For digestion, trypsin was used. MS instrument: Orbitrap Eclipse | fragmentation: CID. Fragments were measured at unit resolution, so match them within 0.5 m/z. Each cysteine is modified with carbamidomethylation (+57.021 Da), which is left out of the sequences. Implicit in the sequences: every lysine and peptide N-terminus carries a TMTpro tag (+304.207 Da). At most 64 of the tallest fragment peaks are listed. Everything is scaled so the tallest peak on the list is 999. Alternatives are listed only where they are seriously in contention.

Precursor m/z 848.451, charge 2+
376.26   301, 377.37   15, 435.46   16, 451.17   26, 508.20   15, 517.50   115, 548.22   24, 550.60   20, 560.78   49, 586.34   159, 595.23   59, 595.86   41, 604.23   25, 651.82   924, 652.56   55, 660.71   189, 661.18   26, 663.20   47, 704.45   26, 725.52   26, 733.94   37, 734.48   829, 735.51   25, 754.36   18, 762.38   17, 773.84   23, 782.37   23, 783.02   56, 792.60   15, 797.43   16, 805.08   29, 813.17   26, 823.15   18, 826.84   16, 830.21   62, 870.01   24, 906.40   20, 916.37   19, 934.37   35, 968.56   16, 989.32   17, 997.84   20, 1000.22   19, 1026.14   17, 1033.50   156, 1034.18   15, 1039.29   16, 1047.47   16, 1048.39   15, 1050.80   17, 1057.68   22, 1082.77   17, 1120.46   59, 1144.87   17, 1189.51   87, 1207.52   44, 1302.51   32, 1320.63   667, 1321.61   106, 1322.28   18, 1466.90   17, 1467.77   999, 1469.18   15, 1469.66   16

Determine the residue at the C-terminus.
Leucine or isoleucine (L/I).

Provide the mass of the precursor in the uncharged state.
Computed: 1694.887 Da. Method: (m/z − 1.00728) × 2.

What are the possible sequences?
WGQEEVSSIFPL
Certainty: 0.99
Runners-up: none close

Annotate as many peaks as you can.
[(376.26, "y3+"), (663.20, "y6+"), (548.22, "b2+"), (934.37, "b5+"), (1033.50, "b6+"), (1120.46, "b7+"), (1207.52, "b8+"), (1320.63, "b9+"), (1467.77, "b10+"), (1189.51, "b8-H2O+"), (1302.51, "b9-H2O+"), (906.40, "a5+"), (377.37, "y3+ iso1"), (1321.61, "b9+ iso1")]

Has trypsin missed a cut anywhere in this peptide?
None were missed.

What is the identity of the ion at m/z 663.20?
The peak at m/z 663.20 belongs to y6+, i.e. the last 6 residues (SSIFPL), charge 1+.